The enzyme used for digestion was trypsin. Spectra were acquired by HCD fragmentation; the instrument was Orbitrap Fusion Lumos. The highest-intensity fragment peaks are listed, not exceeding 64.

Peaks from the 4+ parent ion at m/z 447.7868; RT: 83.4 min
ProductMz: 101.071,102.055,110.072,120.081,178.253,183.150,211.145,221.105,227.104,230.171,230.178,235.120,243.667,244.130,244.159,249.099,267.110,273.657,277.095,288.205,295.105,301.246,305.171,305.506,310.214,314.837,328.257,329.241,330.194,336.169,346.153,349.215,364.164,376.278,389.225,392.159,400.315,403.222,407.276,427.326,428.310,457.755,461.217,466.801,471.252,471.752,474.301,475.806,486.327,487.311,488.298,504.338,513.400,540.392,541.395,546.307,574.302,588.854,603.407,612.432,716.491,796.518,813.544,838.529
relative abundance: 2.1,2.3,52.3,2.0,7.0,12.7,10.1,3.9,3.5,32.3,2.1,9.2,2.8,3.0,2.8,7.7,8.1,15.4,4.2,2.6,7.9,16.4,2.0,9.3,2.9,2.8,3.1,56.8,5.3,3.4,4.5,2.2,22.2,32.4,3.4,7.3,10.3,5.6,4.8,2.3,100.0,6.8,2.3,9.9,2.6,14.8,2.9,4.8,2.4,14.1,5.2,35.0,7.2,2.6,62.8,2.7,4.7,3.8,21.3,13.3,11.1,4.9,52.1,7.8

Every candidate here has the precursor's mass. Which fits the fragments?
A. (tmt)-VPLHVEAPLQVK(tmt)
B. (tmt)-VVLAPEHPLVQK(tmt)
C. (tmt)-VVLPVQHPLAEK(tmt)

(tmt)-VVLAPEHPLVQK(tmt), listed as B. Number of matched b and y ions: 7 for A, 14 for B and 4 for C.

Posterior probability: 99%
Annotation: y1 376.278 | y2 504.338 | y3 603.407 | y4 716.491 | y5 813.544 | y5 2+ 407.276 | y6 2+ 475.806 | y8 2+ 588.854 | b1 329.241 | b2 428.310 | b3 541.395 | b4 612.432 | b6 838.529 | b7 2+ 488.298 | y2-H2O 486.327 | y2-NH3 487.311 | y2-NH3 2+ 244.159 | y5-NH3 796.518 | a1 301.246 | a2 400.315 | a3 513.400 | int(PL-CO) 183.150 | int(PL) 211.145 | int(PE) 227.104 | int(HP) 235.120 | int(EH-H2O) 249.099 | int(EH) 267.110 | int(PLV) 310.214 | int(PEH-H2O) 346.153 | int(PEH) 364.164 | int(PEHP) 461.217 | int(PEHPL) 574.302 | imm(Q) 101.071 | imm(E) 102.055 | imm(H) 110.072 | cleaved tag 230.171